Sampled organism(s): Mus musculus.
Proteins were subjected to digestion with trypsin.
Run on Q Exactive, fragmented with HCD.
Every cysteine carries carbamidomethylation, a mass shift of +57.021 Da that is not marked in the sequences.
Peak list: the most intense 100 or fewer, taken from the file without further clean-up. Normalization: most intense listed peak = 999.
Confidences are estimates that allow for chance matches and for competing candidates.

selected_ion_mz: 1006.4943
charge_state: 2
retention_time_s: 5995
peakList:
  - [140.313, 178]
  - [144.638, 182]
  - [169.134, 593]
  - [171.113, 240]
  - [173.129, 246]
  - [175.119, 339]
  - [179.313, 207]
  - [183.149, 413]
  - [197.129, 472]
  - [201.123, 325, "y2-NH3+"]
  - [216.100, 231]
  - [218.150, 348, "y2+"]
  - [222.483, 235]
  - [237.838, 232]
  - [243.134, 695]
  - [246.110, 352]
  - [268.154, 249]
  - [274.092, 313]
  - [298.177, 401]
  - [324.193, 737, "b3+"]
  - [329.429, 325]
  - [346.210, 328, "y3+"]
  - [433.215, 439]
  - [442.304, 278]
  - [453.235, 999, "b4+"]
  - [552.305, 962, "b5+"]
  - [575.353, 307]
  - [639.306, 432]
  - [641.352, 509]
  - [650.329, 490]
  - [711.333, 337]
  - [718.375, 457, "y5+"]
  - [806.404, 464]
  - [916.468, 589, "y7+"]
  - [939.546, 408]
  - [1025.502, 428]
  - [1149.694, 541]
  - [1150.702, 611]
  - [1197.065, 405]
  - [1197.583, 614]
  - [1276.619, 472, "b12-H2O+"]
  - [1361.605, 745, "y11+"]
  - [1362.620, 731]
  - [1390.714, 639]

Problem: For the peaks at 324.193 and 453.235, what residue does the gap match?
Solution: That is a gap of 129.042, so it matches glutamate (E) (residue mass 129.043).

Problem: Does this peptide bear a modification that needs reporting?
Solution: Yes, the following: cyclisation to pyroglutamate on the N-terminus.

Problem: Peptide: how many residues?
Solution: The peptide has 17 residues.

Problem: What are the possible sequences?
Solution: (pyro)-QVLEVVSQDDPTWWQAK
Certainty: secure
Other possibilities: none close

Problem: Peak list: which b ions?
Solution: b3, b4 and b5.

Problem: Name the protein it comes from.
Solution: MAGUK p55 subfamily member 3 (Mpp3, O88910), residues 258 to 274.